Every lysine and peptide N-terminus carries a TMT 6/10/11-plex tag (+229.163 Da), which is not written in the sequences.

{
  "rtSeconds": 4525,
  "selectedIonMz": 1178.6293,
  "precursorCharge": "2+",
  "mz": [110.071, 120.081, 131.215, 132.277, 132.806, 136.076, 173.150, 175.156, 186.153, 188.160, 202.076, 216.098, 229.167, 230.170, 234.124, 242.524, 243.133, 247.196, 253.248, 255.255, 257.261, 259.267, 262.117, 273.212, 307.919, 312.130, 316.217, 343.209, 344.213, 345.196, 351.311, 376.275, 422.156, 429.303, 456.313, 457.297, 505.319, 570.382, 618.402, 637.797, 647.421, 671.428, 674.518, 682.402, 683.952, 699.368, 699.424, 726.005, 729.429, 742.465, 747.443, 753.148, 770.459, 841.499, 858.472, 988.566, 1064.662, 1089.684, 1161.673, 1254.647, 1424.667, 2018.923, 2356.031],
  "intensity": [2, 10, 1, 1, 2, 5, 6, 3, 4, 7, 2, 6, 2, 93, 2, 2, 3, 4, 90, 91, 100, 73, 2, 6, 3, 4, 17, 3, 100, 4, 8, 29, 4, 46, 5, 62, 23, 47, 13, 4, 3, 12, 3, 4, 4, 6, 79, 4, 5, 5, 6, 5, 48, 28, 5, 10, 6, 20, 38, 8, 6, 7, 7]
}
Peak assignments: {"y(1)+": 376.275, "y(2)+": 505.319, "y(3)+": 618.402, "y(4)+": 747.443, "y(8)+": 1254.647, "b(1)+": 344.213, "b(2)+": 457.297, "b(3)+": 570.382, "b(4)+": 699.424, "b(5)+": 770.459, "b(6)+": 841.499, "b(7)+": 988.566, "y(4)-H2O+": 729.429, "y(5)-H2O+": 858.472, "b(4)-NH3+": 682.402, "a(1)+": 316.217, "a(2)+": 429.303, "a(4)+": 671.428, "a(5)+": 742.465, "int NT": 216.098, "int FN-CO": 234.124, "int LE": 243.133, "int FN": 262.117, "int YEE": 422.156, "imm F": 120.081, "imm Y": 136.076, "intact tag": 230.170}
Top candidate: NILEAAFNTNYEEIEK
How sure: very high
PTMs: only the fixed ones; Molecular formula: C100[13C]8H168N22[15N]2O34; Mass error: +3.2 ppm; Explained intensity: 56%; Cleavages seen: 12 of 15; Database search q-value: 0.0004; Observed mass: 2355.244 Da

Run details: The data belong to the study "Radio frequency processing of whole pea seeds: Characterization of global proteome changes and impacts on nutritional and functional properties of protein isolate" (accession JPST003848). The biological material was derived from Lathyrus oleraceus subsp. oleraceus. Sample details: material: seed protein isolate. The protease used was trypsin. The instrument used was Q Exactive.